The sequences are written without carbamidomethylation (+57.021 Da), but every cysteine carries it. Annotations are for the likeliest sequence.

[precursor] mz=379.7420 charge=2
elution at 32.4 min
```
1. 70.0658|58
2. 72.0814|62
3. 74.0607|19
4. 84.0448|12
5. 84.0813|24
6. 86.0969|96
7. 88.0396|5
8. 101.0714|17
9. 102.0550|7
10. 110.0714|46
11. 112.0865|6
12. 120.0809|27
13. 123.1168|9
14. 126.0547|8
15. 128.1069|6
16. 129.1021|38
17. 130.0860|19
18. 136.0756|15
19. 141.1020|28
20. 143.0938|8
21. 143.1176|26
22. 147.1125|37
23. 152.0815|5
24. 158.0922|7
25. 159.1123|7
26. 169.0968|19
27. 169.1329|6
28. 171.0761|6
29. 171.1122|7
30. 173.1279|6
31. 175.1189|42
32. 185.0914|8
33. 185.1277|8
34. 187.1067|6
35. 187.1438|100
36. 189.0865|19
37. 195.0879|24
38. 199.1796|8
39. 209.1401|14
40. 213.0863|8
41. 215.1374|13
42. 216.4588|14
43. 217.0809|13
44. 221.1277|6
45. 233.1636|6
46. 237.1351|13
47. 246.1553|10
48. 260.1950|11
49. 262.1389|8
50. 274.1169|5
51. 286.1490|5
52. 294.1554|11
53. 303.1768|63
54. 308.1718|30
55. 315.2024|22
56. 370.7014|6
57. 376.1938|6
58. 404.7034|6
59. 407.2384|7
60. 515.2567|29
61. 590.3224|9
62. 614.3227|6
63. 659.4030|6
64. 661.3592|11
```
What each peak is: nothing assigned
What it could be: not identified

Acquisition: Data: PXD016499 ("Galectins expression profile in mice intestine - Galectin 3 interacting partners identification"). The sample material stems from Mus musculus. Experimental condition: strain: C57BL/6; material: jejunum enterocytes. Enzymatic digestion was performed using trypsin. Fragmentation method: HCD.